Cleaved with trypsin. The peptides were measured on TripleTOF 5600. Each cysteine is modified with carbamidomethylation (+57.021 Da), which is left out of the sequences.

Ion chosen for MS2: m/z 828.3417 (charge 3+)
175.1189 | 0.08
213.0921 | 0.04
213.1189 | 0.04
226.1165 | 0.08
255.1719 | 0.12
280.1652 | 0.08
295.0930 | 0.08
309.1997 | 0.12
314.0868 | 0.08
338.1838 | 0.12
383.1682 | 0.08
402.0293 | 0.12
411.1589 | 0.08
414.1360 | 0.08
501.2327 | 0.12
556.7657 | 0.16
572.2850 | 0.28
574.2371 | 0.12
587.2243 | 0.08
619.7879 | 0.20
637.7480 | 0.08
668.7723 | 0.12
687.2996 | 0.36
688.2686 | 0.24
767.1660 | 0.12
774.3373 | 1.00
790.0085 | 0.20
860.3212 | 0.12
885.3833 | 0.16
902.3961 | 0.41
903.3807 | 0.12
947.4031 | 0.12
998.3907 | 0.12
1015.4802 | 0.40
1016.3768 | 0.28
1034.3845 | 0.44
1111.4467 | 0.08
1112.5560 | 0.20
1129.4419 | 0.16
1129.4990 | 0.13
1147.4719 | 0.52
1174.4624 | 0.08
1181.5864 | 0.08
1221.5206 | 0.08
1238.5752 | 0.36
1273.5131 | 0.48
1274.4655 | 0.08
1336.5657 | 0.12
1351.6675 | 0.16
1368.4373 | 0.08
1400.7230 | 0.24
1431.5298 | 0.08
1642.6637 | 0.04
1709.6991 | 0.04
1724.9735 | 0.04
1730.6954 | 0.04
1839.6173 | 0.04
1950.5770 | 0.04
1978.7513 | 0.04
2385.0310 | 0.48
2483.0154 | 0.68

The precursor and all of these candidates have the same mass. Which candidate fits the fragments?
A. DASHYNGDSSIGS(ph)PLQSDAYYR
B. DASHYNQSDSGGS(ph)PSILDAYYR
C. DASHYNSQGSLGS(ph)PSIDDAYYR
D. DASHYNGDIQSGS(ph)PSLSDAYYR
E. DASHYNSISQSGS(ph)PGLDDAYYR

A: DASHYNGDSSIGS(ph)PLQSDAYYR. The counts of b and y ions that match are 18 for A, 6 for B, 6 for C, 9 for D and 6 for E.

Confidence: 99%
Explained peaks:
* 175.1189 = y1
* 338.1838 = y2
* 572.2850 = y4
* 687.2996 = y5
* 774.3373 = y6
* 902.3961 = y7
* 1015.4802 = y8
* 1112.5560 = y9
* 556.7657 = y9++
* 1336.5657 = y11
* 668.7723 = y11++
* 411.1589 = b4
* 688.2686 = b6
* 860.3212 = b8
* 1034.3845 = b10
* 1147.4719 = b11
* 574.2371 = b11++
* 1709.6991 = b16
* 885.3833 = y7-NH3
* 1238.5752 = y11-H3PO4
* 619.7879 = y11-H3PO4++
* 1351.6675 = y12-H3PO4
* 1016.3768 = b10-H2O
* 1129.4419 = b11-H2O
* 1273.5131 = b13-H3PO4
* 383.1682 = a4
* 2483.0154 = precursor